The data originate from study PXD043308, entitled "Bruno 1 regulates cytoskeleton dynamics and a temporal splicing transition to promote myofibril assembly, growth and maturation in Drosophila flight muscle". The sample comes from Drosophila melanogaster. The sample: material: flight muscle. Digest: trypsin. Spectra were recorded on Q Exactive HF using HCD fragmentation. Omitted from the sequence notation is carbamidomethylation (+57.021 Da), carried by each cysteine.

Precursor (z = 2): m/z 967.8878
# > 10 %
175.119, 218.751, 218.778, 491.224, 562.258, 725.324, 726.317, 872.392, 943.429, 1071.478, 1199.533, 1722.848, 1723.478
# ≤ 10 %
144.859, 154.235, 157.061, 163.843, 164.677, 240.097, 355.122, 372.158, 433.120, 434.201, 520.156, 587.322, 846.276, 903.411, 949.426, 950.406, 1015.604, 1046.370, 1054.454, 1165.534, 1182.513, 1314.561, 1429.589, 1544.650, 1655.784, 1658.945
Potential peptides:
1. ESSSDDDQQAFYAGGSDR, probability 99%
Modifications: none; Calculated mass: 1933.7562 Da; Bond coverage: 12 of 17; Organism: Drosophila melanogaster; Neutral mass: 1933.761 Da; Order not shown by the fragments: E1-S4, G15-D17
Fragment matches: y1 175.119; y4 434.201; y5 491.224; y6 562.258; y7 725.324; y8 872.392; y9 943.429; y10 1071.478; y11 1199.533; y12 1314.561; y13 1429.589; y14 1544.650; y10-NH3 1054.454; y11-NH3 1182.513; b8-H2O 846.276; b10-NH3 1046.370; internal SDDD 433.120